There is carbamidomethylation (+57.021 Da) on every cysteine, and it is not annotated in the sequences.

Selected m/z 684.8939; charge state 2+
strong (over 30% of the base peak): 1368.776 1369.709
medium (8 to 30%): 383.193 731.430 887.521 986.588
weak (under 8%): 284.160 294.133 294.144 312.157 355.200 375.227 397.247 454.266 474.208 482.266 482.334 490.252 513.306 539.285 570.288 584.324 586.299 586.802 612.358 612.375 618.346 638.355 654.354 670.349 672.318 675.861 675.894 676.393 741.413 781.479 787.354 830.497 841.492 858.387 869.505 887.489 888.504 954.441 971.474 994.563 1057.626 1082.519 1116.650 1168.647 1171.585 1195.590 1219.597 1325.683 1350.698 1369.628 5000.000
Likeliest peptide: (pyro)-QTVAVGVIKDVEK (confidence 99%)
Modified residues: cyclisation to pyroglutamate on the N-terminus; Elemental formula: C61H105N15O20; Monoisotopic mass: 1367.7660 Da; Precursor error: +5.3 ppm; Share of listed intensity explained: 48%; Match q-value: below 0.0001; Precursor neutral mass: 1367.773 Da
Assigned peaks: 284.160 = a3, 294.144 = b3-H2O, 312.157 = b3, 355.200 = a4, 375.227 = y3, 383.193 = b4, 454.266 = a5, 482.266 = b5, 490.252 = y4, 539.285 = b6, 618.346 = y5, 638.355 = b7, 675.894 = precursor-H2O 2+, 676.393 = precursor-H2O 2+ M+1, 731.430 = y6, 830.497 = y7, 869.505 = y8-H2O, 887.521 = y8, 986.588 = y9, 994.563 = b10, 1057.626 = y10, 1368.776 = precursor

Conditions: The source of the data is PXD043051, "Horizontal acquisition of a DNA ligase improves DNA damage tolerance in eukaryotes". Derived from Adineta vaga. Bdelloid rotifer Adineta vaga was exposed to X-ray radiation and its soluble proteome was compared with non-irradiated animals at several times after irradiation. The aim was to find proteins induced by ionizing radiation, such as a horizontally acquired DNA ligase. Experimental condition: material: whole animal soluble protein extract. Digested with trypsin. The data come from timsTOF Pro.